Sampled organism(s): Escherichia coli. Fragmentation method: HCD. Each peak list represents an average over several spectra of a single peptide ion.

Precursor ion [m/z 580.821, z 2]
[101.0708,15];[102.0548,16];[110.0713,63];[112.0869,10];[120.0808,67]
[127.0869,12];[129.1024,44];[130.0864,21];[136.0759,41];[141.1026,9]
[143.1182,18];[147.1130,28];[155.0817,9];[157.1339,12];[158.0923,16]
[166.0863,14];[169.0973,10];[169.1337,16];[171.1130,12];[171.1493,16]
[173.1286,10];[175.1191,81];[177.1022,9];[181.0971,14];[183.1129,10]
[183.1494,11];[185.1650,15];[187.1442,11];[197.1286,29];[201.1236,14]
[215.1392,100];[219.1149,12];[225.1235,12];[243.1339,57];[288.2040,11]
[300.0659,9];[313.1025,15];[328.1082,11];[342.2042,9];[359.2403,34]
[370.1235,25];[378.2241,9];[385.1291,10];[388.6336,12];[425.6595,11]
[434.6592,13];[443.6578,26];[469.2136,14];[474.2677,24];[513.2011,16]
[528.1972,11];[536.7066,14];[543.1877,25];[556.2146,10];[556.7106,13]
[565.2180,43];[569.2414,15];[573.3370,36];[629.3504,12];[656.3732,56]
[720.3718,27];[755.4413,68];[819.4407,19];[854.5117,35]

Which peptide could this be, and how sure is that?
#1 ELVVM(+15.99)VDALR, probability 99%

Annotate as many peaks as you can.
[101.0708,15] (?);[102.0548,16] (a(1));[110.0713,63] (?);[112.0869,10] (immonium R-17);[120.0808,67] (?)
[127.0869,12] (?);[129.1024,44] (?);[130.0864,21] (?);[136.0759,41] (?);[141.1026,9] (?)
[143.1182,18] (?);[147.1130,28] (?);[155.0817,9] (?);[157.1339,12] (?);[158.0923,16] (y(1)-17)
[166.0863,14] (?);[169.0973,10] (?);[169.1337,16] (?);[171.1130,12] (?);[171.1493,16] (?)
[173.1286,10] (?);[175.1191,81] (y(1));[177.1022,9] (?);[181.0971,14] (?);[183.1129,10] (?)
[183.1494,11] (?);[185.1650,15] (?);[187.1442,11] (?);[197.1286,29] (?);[201.1236,14] (?)
[215.1392,100] (a(2));[219.1149,12] (?);[225.1235,12] (b(2)-18);[243.1339,57] (b(2));[288.2040,11] (y(2))
[300.0659,9] (?);[313.1025,15] (?);[328.1082,11] (?);[342.2042,9] (b(3));[359.2403,34] (y(3))
[370.1235,25] (?);[378.2241,9] (?);[385.1291,10] (?);[388.6336,12] (?);[425.6595,11] (?)
[434.6592,13] (?);[443.6578,26] (?);[469.2136,14] (?);[474.2677,24] (y(4));[513.2011,16] (?)
[528.1972,11] (?);[536.7066,14] (?);[543.1877,25] (?);[556.2146,10] (?);[556.7106,13] (?)
[565.2180,43] (?);[569.2414,15] (?);[573.3370,36] (y(5));[629.3504,12] (?);[656.3732,56] (y(6)-64)
[720.3718,27] (y(6));[755.4413,68] (y(7)-64);[819.4407,19] (y(7));[854.5117,35] (y(8)-64)

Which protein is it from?
Ribose-phosphate pyrophosphokinase (prs, P0A717), residues 69 to 78.

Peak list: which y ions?
y1, y2, y3, y4, y5, y6 and y7.